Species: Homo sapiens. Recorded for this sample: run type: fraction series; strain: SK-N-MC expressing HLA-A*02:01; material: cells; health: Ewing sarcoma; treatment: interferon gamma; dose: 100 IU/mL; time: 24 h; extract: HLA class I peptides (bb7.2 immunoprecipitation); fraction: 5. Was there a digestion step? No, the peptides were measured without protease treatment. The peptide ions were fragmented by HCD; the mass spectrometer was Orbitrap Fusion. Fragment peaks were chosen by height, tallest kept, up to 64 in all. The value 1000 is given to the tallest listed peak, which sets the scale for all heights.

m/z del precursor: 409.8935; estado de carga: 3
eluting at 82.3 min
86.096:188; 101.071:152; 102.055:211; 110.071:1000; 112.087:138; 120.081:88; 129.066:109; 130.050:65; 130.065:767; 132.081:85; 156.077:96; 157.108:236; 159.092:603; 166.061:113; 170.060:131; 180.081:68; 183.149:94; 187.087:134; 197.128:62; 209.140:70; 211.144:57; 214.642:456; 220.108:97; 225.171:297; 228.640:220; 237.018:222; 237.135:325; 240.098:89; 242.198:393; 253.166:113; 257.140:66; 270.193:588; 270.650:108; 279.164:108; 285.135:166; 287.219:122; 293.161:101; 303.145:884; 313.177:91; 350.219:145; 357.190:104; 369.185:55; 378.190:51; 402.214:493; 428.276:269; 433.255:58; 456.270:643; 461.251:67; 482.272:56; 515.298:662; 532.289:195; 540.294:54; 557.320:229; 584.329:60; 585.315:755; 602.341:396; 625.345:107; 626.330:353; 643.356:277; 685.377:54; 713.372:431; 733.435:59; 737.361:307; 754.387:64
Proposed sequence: RLWEQLVHF
Match confidence: 99%
Intensity explained: 66% | Bonds covered: 6 of 8 | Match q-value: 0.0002 | Organism: Homo sapiens | Stretches of unproven order: R1-L2, H8-F9
Peak annotations: y2 (303.145), y3 (402.214), y4 (515.298), y5 (643.356), b2 (270.193), b3 (456.270), b3++ (228.640), b4 (585.315), b4++ (293.161), b5 (713.372), b5++ (357.190), y2-H2O (285.135), y5-NH3 (626.330), y6-H2O (754.387), y6-NH3++ (378.190), b2-NH3 (253.166), a2 (242.198), a3 (428.276), a4 (557.320), a5 (685.377), internal VH-CO (209.140), internal VH (237.135), internal LVH (350.219), imm(L/I) (86.096), imm(Q) (101.071), imm(E) (102.055), imm(H) (110.071), imm(R-NH3) (112.087), imm(F) (120.081), imm(W) (159.092)